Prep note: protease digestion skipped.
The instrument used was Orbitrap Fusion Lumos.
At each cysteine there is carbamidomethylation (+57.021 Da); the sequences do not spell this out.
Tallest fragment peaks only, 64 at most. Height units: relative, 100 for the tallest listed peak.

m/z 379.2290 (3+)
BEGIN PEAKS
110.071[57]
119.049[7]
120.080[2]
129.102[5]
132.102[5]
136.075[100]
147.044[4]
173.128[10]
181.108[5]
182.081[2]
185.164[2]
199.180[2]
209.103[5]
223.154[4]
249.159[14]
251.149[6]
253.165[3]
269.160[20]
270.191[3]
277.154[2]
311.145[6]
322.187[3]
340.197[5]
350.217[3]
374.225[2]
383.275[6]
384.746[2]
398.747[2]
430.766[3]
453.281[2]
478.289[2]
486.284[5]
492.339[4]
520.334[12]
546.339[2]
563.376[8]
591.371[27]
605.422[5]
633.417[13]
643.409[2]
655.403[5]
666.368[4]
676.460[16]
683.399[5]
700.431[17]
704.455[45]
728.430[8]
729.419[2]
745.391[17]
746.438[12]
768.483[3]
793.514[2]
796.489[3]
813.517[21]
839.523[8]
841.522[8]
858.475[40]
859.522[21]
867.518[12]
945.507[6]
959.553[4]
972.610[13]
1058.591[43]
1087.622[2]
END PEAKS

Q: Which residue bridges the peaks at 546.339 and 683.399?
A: The gap comes to 137.060. The residue that fits is histidine (H), residue mass 137.059.

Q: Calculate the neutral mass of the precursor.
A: A neutral mass of 1134.665 Da follows from (m/z − 1.00728) × 3.

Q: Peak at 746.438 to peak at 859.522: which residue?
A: The two peaks differ by 113.084; this matches leucine or isoleucine (L/I), residue mass 113.084.

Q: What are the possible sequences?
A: YLIRHLAHI
Est. probability: 99%
Alternatives: nothing close

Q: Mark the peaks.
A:
110.071 → immonium H
132.102 → y1
136.075 → immonium Y
181.108 → internal AH-CO
209.103 → internal AH
249.159 → a2
251.149 → y2-H2O
269.160 → y2
270.191 → internal IR
277.154 → b2
322.187 → y3-H2O
340.197 → y3
383.275 → internal LIR
398.747 → b6^2
453.281 → y4
478.289 → y8-NH3^2
520.334 → internal LIRH
546.339 → b4
655.403 → a5
666.368 → b5-NH3
683.399 → b5
729.419 → y6-NH3
746.438 → y6
768.483 → a6
796.489 → b6
839.523 → a7
859.522 → y7
867.518 → b7
972.610 → y8